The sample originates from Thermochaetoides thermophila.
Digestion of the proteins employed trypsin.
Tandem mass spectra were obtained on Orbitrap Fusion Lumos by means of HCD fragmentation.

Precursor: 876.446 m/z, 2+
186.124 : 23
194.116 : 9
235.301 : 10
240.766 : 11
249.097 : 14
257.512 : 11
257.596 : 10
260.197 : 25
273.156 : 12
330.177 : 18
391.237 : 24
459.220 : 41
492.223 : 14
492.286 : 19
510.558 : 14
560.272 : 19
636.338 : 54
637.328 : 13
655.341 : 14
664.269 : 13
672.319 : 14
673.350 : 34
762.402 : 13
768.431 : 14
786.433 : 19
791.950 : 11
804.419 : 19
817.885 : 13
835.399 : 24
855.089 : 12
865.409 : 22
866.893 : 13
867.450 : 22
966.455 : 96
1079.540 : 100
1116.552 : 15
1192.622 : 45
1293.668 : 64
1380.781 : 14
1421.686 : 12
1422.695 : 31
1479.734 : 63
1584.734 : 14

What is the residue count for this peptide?
It has 17 residues.

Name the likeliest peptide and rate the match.
SGKGETIITNDGSTMLK, probability 0.99

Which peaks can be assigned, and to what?
mz,ion
260.197,y2
391.237,y3
492.286,y4
636.338,y6
865.409,y8
966.455,y9
1079.540,y10
1192.622,y11
1293.668,y12
1479.734,y14
804.419,y15²⁺
273.156,b3
330.177,b4
459.220,b5
560.272,b6
673.350,b7
786.433,b8
1116.552,b11
655.341,b7-H2O
768.431,b8-H2O
672.319,b14-H2O²⁺
186.124,internal GK